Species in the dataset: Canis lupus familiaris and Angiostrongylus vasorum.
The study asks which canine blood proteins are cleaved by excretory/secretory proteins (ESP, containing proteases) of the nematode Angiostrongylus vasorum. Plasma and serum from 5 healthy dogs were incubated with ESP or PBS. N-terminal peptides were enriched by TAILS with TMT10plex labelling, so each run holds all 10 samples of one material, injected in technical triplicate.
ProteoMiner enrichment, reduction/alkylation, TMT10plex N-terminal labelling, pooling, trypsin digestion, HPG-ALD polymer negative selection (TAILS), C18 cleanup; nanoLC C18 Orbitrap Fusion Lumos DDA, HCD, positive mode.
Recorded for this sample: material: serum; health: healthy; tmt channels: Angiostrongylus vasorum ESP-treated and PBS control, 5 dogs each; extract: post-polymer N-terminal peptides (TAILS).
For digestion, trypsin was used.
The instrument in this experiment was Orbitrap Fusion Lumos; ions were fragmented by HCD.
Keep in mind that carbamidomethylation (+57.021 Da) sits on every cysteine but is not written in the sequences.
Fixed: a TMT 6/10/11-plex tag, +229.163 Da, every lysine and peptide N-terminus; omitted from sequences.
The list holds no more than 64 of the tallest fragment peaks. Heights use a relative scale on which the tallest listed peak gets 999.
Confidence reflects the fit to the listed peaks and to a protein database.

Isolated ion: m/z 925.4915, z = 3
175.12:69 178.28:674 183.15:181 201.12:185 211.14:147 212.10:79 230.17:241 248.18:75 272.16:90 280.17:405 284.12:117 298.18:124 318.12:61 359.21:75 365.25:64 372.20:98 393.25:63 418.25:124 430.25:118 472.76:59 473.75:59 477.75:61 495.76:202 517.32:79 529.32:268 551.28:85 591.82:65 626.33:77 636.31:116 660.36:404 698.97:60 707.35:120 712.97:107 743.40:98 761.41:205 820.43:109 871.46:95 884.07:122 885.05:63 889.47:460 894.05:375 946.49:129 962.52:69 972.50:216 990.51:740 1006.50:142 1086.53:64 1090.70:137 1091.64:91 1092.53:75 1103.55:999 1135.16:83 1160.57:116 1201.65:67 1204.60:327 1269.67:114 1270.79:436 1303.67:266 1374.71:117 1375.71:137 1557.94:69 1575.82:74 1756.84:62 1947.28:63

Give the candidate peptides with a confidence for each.
EAVMTQTPLSLAVTPGELATISCR
Probability correct: 0.99
Alternative assignments: nothing close

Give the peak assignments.
175.12 -> y1, 183.15 -> internal-PL-CO, 201.12 -> internal-LS, 211.14 -> internal-PL, 230.17 -> tag ion, 272.16 -> internal-SLA, 280.17 -> internal-PLS-H2O, 284.12 -> internal-PGE, 298.18 -> internal-PLS, 318.12 -> y2-NH3, 359.21 -> b1, 430.25 -> b2, 529.32 -> b3, 636.31 -> y5, 660.36 -> b4, 707.35 -> y6, 743.40 -> b5-H2O, 761.41 -> b5, 820.43 -> y7, 871.46 -> b6-H2O, 889.47 -> b6, 962.52 -> a7, 972.50 -> b7-H2O, 990.51 -> b7, 1006.50 -> y9, 1086.53 -> y10-NH3, 1103.55 -> y10, 1204.60 -> y11, 1269.67 -> b10-H2O, 1303.67 -> y12, 1374.71 -> y13, 1375.71 -> y13 13C

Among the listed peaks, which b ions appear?
b1, b2, b3, b4, b5, b6 and b7.